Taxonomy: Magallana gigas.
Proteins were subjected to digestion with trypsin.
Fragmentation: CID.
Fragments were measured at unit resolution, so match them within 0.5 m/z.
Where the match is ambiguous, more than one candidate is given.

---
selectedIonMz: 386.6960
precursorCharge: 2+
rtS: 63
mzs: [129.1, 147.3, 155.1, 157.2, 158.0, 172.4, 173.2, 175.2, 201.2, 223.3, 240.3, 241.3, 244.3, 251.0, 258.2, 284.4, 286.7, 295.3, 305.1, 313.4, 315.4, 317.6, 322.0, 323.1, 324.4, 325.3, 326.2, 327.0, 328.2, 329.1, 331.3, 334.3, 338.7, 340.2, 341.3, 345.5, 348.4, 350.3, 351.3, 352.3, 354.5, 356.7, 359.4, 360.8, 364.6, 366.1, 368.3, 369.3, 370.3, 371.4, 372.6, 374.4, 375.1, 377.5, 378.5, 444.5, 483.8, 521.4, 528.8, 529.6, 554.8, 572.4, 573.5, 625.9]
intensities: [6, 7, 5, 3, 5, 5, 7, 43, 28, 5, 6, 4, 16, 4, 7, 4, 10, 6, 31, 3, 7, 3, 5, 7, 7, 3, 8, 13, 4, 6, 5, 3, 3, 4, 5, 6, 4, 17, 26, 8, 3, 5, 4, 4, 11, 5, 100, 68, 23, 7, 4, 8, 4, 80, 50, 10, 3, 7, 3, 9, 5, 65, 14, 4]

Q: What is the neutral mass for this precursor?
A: The m/z less the proton mass (1.00728), all multiplied by 2, is 771.377 Da.

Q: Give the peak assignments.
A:
| m/z | ion |
|---|---|
| 147.3 | y1 +K |
| 244.3 | y2 +P |
| 315.4 | y3 +A |
| 444.5 | y4 +E |
| 572.4 | y5 +Q |
| 286.7 | y5^2+ |
| 351.3 | y6^2+ +E |
| 201.2 | b2 +AE |
| 529.6 | b5 +QEA |
| 173.2 | a2 |
| 377.5 | prec-18^2+ |
| 573.5 | y5 isotope |

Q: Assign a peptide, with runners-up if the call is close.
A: AEQEAPK (0.95)

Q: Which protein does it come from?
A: NAD(P) transhydrogenase, mitochondrial (CGI_10012611, K1QU53), residues 40 to 46.

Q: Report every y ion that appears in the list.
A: y1, y2, y3, y4, y5 and y6.

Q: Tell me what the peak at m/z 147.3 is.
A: m/z 147.3 corresponds to y1, i.e. the last residue (K), charge 1+.